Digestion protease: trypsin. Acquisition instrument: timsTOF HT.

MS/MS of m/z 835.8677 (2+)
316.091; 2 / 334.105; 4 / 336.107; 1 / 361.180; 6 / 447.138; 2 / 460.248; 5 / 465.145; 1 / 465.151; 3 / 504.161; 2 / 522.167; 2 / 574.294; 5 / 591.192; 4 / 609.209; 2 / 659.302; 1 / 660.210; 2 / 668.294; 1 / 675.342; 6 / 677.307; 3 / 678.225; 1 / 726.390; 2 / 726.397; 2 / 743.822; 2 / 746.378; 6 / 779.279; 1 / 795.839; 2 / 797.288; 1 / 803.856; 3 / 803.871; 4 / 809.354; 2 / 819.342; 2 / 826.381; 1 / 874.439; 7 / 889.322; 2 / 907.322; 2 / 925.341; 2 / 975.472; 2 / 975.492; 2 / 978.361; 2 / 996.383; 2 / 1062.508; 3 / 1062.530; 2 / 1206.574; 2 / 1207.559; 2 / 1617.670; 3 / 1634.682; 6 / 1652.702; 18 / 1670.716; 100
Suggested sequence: EGM[Oxidation]MGSSTQATNVDAR
Match probability: 0.65
Other candidates: EGMM[Oxidation]GSSTQATNVDAR, 0.30
Annotated peaks (best match):
316.091  b(3)-H2O
334.105  b(3)
336.107  internal-GM[Oxidation]M
361.180  y(3)
447.138  b(4)-H2O
460.248  y(4)
465.145  b(4)
504.161  b(5)-H2O
522.167  b(5)
574.294  y(5)
591.192  b(6)-H2O
609.209  b(6)
675.342  y(6)
678.225  b(7)-H2O
746.378  y(7)
779.279  b(8)-H2O
797.288  b(8)
803.856  precursor-CH4SO++
874.439  y(8)
907.322  b(9)-H2O
925.341  b(9)
975.492  y(9)
978.361  b(10)-H2O
996.383  b(10)
1062.508  y(10)
1206.574  y(12)
1670.716  precursor